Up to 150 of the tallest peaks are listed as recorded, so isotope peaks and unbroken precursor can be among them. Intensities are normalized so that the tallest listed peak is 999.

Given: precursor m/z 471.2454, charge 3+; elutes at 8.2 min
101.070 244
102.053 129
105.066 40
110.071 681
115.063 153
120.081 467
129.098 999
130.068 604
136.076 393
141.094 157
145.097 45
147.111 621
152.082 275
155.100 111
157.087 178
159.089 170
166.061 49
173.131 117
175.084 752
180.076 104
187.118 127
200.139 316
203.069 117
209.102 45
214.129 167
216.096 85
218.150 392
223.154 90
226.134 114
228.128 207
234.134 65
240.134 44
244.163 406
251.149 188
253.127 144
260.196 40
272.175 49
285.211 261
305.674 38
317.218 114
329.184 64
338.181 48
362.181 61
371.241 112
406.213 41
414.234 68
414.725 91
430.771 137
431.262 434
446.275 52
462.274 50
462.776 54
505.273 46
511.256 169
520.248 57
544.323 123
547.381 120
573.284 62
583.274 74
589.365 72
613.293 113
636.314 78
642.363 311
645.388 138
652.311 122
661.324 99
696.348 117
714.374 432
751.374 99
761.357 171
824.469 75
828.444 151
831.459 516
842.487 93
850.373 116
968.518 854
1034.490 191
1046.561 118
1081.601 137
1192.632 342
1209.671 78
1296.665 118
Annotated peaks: 147.111 is y1; 218.150 is y2; 317.218 is y3; 431.262 is y4; 645.388 is y6; 831.459 is y8; 968.518 is y9; 1081.601 is y10; 1209.671 is y11; 203.069 is b2; 200.139 is y2-H2O; 414.234 is y4-NH3; 1192.632 is y11-NH3; 850.373 is b8-H2O; 329.184 is internal-SQL; 101.070 is Q immonium; 110.071 is H immonium
Top candidate: DSQLHGETINVAK
ID confidence: 99%
Mods: none
Error: +2.9 ppm
Matched intensity: 33%
Bonds covered: 9 of 12
Order not shown by the fragments: D1-S2, G6-E7, T8-I9

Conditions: Enzymatic digestion was performed using trypsin.